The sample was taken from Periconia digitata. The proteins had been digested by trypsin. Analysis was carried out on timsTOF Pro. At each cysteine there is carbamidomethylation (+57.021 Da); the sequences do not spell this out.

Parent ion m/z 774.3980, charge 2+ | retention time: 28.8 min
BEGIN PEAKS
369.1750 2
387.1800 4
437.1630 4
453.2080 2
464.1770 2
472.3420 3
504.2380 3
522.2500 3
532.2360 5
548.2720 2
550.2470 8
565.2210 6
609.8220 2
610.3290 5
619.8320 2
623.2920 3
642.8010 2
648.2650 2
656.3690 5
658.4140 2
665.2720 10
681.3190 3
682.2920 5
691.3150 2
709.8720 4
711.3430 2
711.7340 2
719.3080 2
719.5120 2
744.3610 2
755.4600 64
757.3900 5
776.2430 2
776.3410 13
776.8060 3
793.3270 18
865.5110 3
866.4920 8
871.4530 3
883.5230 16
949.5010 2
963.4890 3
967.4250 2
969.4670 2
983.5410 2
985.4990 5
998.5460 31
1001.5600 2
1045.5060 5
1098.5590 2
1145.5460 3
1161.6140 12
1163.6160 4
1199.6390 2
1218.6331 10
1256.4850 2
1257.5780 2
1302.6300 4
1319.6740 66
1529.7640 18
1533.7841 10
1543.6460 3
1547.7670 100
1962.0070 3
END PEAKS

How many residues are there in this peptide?
The peptide is 14 residues long.

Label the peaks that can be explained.
b4-H2O+ at 369.18; b4+ at 387.18; internal TGYD at 437.16; internal GYDQ at 464.18; y4+ at 472.34; a5+ at 522.25; b5-H2O+ at 532.24; b5+ at 550.25; y11++ at 609.82; y6+ at 658.41; b6+ at 665.27; y13++ at 709.87; y7+ at 755.46; b7+ at 793.33; y8-H2O+ at 865.51; y8-NH3+ at 866.49; y8+ at 883.52; y9+ at 998.55; y10+ at 1161.61; y11+ at 1218.63; b12+ at 1302.63; y12+ at 1319.67

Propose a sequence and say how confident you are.
* EVTGYDQPGELLVK: very strong

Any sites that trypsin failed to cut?
There are none.

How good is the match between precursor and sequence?
The error is -4.2 ppm relative to the theoretical m/z of 774.4012.